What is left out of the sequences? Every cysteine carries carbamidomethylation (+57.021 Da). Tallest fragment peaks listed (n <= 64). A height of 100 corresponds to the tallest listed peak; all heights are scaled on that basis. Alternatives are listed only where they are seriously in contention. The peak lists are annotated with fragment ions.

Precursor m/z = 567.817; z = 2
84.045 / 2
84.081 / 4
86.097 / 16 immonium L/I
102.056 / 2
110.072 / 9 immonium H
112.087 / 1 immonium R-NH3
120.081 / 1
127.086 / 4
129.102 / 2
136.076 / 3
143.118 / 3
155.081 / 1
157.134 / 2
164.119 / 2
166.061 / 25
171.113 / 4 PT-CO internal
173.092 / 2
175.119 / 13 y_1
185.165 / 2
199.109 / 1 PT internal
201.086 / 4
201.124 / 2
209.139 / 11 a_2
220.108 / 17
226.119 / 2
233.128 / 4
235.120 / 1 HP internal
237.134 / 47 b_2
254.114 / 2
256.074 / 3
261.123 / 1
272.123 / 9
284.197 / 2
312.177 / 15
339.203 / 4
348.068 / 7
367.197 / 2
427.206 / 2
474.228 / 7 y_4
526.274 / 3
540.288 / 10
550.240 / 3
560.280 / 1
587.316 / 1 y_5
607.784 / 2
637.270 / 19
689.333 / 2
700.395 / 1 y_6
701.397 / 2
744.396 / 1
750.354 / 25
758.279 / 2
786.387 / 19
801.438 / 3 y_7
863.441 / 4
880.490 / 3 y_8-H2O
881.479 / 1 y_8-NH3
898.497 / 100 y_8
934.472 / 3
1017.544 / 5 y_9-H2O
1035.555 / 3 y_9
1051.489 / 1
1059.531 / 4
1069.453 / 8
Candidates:
- VHPTLIPSDR (confidence 0.99)
Mods: none | Molecular formula: C50H83N15O15 | Calculated monoisotopic mass: 1133.6193 Da | Intensity explained: 49% | Protein: Homoserine dehydrogenase (hom, P29365) | Precursor neutral mass: 1133.619 Da

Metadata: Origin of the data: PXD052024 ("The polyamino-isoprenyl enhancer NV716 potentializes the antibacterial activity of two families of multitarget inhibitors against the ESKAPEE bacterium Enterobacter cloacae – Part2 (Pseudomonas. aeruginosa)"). Organism(s): Pseudomonas aeruginosa BWHPSA046. Recorded for this sample: strain: PAO1; material: total cell lysate; extract: streptavidin enrichment of desthiobiotin-clicked proteins. Digestion was done with trypsin. For these measurements the instrument was Q Exactive Plus. Peaks come from MaxQuant's processed lists, in which most multiply charged fragments are given as 1+.